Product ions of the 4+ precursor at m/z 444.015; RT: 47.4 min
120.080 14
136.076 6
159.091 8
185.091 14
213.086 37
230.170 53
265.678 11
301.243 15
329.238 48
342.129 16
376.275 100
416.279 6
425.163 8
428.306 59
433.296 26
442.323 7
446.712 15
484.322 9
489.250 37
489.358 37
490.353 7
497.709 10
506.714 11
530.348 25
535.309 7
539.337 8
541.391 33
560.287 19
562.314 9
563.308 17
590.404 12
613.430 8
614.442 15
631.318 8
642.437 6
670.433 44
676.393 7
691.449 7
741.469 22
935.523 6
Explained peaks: 376.28 is y1 +K[+229.1629], 489.36 is y2 +L, 590.40 is y3 +T, 691.45 is y4 +T, 935.52 is y6 +DE, 329.24 is b1 +[+229.1629]-V, 428.31 is b2 +V, 541.39 is b3 +L, 670.43 is b4 +E, 741.47 is b5 +A, 301.24 is a1, 642.44 is a4, 185.09 is int PD-CO, 213.09 is int PD, 342.13 is int PDE, 230.17 is intact tag
Call: [+229.1629]-VVLEAPDETTLK[+229.1629], confident
Mods: a TMT 6/10/11-plex tag on the N-terminus and a TMT 6/10/11-plex tag on K12
Molecular formula: C74[13C]8H139N15[15N]2O25
Theoretical neutral mass: 1772.0337 Da
Explained intensity: 63%
Bond coverage: 10 of 11
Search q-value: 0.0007
Stretches of unproven order: D7-E8

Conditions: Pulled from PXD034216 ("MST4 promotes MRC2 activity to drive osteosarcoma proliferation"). Sample from Homo sapiens. The sample: strain: SaOS-2; material: osteosarcoma cells; tmt mix: MST4 overexpression and empty vector control, three replicates each. The sample was digested using trypsin. Spectra were recorded on Orbitrap Fusion using HCD fragmentation.